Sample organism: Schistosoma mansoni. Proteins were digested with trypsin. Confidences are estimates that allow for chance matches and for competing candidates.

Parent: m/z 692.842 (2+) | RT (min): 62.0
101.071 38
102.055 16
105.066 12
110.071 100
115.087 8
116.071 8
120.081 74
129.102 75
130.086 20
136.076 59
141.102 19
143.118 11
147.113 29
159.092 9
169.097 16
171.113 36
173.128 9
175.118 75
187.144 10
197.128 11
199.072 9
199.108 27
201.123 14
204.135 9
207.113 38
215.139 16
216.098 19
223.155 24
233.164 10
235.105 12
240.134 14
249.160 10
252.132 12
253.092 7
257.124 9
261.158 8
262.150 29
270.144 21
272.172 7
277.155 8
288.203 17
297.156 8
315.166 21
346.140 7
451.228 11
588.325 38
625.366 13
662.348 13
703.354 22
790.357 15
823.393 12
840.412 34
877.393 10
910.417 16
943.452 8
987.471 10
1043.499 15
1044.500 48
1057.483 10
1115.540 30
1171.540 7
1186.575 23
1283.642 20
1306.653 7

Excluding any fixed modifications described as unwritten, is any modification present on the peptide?
Modifications to report: none.

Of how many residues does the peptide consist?
It contains 12 residues.

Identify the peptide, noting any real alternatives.
TPAAGFHDWVQR
Probability: 99%

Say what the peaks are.
175.118 y1
588.325 y4
703.354 y5
840.412 y6
987.471 y7
1044.500 y8
1115.540 y9
1186.575 y10
1283.642 y11
199.108 b2
270.144 b3
823.393 y6-17
252.132 b3-18
171.113 a2
141.102 int PA-28
169.097 int PA
240.134 int PAA
253.092 int HD
297.156 int PAAG
101.071 Imm-Q
110.071 Imm-H
120.081 Imm-F
159.092 Imm-W

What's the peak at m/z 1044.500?
The peak at m/z 1044.500 is the ion y8, which here means the last 8 residues (GFHDWVQR), charge 1+.

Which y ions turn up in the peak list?
y1, y4, y5, y6, y7, y8, y9, y10 and y11.

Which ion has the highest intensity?
For m/z 110.071, the assignment is Imm-H: the immonium ion of histidine.

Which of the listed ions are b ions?
b2 and b3.